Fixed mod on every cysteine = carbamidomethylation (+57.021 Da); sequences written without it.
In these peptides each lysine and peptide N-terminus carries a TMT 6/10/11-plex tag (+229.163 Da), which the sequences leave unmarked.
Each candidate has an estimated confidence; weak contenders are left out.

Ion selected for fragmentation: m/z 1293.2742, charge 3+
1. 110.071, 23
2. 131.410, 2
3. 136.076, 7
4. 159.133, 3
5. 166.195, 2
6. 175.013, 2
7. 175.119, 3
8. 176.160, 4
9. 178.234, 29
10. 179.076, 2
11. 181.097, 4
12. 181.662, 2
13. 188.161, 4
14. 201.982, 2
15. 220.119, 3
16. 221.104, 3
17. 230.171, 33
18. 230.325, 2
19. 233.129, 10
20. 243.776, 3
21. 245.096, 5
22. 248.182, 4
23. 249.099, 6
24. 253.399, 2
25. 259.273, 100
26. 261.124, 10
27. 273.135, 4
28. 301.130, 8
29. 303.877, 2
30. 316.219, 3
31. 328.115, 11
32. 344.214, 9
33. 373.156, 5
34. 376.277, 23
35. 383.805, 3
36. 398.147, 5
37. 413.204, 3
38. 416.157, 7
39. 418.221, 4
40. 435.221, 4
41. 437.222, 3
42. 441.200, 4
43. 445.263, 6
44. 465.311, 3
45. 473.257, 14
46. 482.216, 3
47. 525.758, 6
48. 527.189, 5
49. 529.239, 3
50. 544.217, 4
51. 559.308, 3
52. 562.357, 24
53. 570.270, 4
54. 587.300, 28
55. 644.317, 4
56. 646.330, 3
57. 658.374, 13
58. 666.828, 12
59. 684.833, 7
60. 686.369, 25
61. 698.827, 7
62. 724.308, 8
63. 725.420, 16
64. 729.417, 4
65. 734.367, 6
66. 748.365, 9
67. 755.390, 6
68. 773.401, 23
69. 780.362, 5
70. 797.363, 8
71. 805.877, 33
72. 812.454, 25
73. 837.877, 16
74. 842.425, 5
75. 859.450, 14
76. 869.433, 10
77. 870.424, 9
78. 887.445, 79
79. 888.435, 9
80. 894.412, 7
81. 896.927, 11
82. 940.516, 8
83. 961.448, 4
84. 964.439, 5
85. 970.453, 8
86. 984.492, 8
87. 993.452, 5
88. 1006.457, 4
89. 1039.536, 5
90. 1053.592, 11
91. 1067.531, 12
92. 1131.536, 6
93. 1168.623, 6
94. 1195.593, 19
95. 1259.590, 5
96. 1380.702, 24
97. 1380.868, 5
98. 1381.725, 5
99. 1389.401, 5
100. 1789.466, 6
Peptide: NENVSNPM(+15.99)QHYDLSEAPYYPDDLQSYWK (prob. 99%)
Elemental formula: C168[13C]8H251N39[15N]2O56S | Calculated monoisotopic mass: 3876.7983 Da | Error: +0.6 ppm | Explained intensity: 61% | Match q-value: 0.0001 | Observed mass: 3876.801 Da | Order not fixed by the main ion series: S14-Y19, P20-D21
Interpreted peaks:
| m/z | ion |
|---|---|
| 376.277 | y1+ +K |
| 562.357 | y2+ +W |
| 725.420 | y3+ +Y |
| 812.454 | y4+ +S |
| 940.516 | y5+ +Q |
| 1053.592 | y6+ +L |
| 1168.623 | y7+ +D |
| 1380.702 | y9+ +PD |
| 344.214 | b1+ +N |
| 473.257 | b2+ +E |
| 587.300 | b3+ +N |
| 686.369 | b4+ +V |
| 773.401 | b5+ +S |
| 887.445 | b6+ +N |
| 984.492 | b7+ +P |
| 1131.536 | b8+ +M(+15.99) |
| 1259.590 | b9+ +Q |
| 698.827 | b10++ +H |
| 780.362 | b11++ +Y |
| 837.877 | b12++ +D |
| 894.412 | b13++ +L |
| 570.270 | b3-NH3+ |
| 755.390 | b5-H2O+ |
| 869.433 | b6-H2O+ |
| 870.424 | b6-NH3+ |
| 1067.531 | b8-CH4SO+ |
| 1195.593 | b9-CH4SO+ |
| 993.452 | b15-H2O++ |
| 316.219 | a1+ |
| 445.263 | a2+ |
| 559.308 | a3+ |
| 658.374 | a4+ |
| 859.450 | a6+ |
| 233.129 | internal PY-CO |
| 245.096 | internal PM(+15.99) |
| 261.124 | internal PY |
| 273.135 | internal HY-CO |
| 301.130 | internal HY |
| 328.115 | internal PDD |
| 373.156 | internal PM(+15.99)Q |
| 416.157 | internal HYD |
| 441.200 | internal PDDL |
| 529.239 | internal HYDL |
| 544.217 | internal QHYD |
| 110.071 | H immonium |
| 136.076 | Y immonium |
| 230.171 | cleaved tag |

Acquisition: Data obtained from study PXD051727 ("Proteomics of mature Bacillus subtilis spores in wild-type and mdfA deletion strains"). organism=Bacillus subtilis PY79. The proteins had been digested by trypsin. Tandem mass spectra were obtained on Orbitrap Fusion.